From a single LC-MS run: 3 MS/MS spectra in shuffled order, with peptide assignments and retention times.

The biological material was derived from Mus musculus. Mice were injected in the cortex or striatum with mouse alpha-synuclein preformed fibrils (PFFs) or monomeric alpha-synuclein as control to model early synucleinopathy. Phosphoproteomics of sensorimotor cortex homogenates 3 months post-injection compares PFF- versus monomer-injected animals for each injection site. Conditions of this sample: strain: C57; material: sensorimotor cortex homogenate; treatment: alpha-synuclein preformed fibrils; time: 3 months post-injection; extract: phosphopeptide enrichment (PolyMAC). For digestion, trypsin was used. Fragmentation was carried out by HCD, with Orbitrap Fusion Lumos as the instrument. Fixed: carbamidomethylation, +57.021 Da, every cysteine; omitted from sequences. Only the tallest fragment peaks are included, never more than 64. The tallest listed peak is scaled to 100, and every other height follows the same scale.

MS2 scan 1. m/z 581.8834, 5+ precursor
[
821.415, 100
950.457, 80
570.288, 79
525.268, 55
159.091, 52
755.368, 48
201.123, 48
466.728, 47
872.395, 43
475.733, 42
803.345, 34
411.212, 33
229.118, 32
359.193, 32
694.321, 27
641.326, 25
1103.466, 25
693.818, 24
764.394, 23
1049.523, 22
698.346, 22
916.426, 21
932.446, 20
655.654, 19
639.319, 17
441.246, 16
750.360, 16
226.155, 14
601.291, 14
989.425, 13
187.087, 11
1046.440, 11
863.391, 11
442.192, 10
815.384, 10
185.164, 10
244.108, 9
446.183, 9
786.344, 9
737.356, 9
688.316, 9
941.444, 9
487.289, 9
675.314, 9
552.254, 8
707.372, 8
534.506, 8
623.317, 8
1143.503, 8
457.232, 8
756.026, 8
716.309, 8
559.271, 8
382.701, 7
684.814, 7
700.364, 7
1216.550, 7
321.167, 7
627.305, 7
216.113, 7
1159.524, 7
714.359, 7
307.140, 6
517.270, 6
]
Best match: KPSAGEAGGWSDKDLEDIVEGGGYKPDK, 0.99
Fragment annotation:
821.415	y_8
950.457	y_9
570.288	b_6
525.268	y_10(2+)
159.091	imm. W
755.368	b_9
201.123	internal DL-28
466.728	y_9-18(2+)
872.395	b_17(2+)
475.733	y_9(2+)
411.212	y_8(2+)
229.118	internal DL
359.193	y_3
694.321	b_14(2+) 13C
641.326	b_7
693.818	b_14(2+)
764.394	y_7
1049.523	y_10
698.346	b_8
932.446	y_9-18
655.654	y_18(3+)
639.319	y_12(2+)
441.246	b_5
750.360	b_15(2+)
226.155	b_2
863.391	b_17-18(2+)
442.192	internal PSAGE
244.108	internal GW
737.356	b_9-18
941.444	b_10
487.289	y_4
707.372	y_6
623.317	b_7-18
1143.503	b_12
457.232	internal EDIV
382.701	y_7(2+)
684.814	b_14-18(2+)
321.167	b_7(2+)
627.305	b_13-18(2+)
216.113	internal GW-28
Recorded at 64.9 min

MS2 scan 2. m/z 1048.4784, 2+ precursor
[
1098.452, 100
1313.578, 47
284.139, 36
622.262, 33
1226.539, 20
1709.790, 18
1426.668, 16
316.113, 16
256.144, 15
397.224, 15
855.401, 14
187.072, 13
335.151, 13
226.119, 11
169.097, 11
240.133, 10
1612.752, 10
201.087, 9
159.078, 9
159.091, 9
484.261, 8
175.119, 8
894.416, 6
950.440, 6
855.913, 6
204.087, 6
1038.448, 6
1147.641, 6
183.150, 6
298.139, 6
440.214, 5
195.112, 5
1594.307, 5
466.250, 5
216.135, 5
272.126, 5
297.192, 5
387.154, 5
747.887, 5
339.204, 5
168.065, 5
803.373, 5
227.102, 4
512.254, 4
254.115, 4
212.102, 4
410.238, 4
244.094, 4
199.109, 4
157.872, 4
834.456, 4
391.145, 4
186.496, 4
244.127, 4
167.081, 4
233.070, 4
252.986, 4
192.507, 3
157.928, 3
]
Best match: DAEAPWLSKPTYDSAECR, 0.99
Fragment annotation:
1098.452	y_9
1313.578	y_11
284.139	internal PW
622.262	y_5
1226.539	y_10
1709.790	y_14
1426.668	y_12
316.113	b_3
256.144	internal PW-28
397.224	internal PWL
855.401	y_14(2+)
187.072	b_2
335.151	y_2
169.097	internal AP
1612.752	y_13
201.087	internal AE
159.078	a_2
159.091	imm. W
175.119	y_1
298.139	internal EAP
216.135	internal SK
272.126	internal AEA
387.154	b_4
254.115	internal AEA-18
199.109	internal PT
Recorded at 49.9 min

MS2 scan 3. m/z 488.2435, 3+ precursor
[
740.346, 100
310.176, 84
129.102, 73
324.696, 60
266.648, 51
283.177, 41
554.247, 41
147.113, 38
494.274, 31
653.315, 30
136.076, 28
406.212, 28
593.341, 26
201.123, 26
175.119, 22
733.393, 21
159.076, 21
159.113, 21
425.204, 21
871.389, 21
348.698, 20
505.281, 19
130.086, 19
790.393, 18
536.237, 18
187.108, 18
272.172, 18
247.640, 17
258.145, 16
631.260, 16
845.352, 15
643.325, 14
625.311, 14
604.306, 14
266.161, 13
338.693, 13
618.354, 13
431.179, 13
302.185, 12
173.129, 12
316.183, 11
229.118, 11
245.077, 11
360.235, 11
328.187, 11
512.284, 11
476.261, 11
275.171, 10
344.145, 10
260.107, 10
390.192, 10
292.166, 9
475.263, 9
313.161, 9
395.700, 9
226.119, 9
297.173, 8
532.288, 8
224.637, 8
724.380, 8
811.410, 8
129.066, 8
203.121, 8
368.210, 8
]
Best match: DKEEEVDLVMQK, 0.99
Fragment annotation:
129.102	y_1-18
147.113	y_1
406.212	y_3
733.393	y_6
505.281	y_4
130.086	y_1-17
258.145	y_2-17
631.260	b_5
845.352	b_7
275.171	y_2
226.119	b_2-18
Recorded at 35.9 min